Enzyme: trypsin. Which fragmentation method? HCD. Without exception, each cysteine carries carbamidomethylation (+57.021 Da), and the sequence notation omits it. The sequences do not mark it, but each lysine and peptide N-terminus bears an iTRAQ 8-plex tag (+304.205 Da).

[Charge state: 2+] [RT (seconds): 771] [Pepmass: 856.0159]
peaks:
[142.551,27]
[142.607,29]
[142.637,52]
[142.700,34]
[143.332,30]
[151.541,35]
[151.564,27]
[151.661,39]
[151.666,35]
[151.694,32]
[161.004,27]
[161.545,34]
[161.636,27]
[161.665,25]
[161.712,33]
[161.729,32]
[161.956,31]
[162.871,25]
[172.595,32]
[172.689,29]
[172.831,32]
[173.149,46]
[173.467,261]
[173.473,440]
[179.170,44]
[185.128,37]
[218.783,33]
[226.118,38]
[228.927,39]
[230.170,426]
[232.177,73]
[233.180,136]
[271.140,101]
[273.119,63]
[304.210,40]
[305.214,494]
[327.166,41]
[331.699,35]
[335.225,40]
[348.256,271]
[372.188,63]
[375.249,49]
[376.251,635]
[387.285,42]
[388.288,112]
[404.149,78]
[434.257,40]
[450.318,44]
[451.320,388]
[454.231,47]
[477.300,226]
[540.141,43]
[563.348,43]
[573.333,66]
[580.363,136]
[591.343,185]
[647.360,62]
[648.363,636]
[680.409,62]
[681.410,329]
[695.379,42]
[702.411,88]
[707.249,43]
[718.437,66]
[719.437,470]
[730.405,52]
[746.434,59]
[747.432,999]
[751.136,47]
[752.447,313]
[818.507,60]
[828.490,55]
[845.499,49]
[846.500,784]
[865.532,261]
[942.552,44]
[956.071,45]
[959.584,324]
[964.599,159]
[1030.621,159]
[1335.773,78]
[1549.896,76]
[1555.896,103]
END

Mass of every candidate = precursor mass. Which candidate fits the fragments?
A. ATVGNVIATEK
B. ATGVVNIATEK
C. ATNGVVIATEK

Option C. For the b and y ions, the match counts are 13 for A, 11 for B and 15 for C.

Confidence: 99%
Peak labels:
451.320 y1
580.363 y2
681.410 y3
752.447 y4
865.532 y5
964.599 y6
1335.773 y10
376.251 b1
477.300 b2
591.343 b3
648.363 b4
747.432 b5
846.500 b6
959.584 b7
1030.621 b8
573.333 b3-H2O
730.405 b5-NH3
828.490 b6-H2O
942.552 b7-NH3
348.256 a1
563.348 a3
719.437 a5
818.507 a6
185.128 internal IA
271.140 internal NGV
273.119 internal TNG
372.188 internal TNGV
305.214 intact tag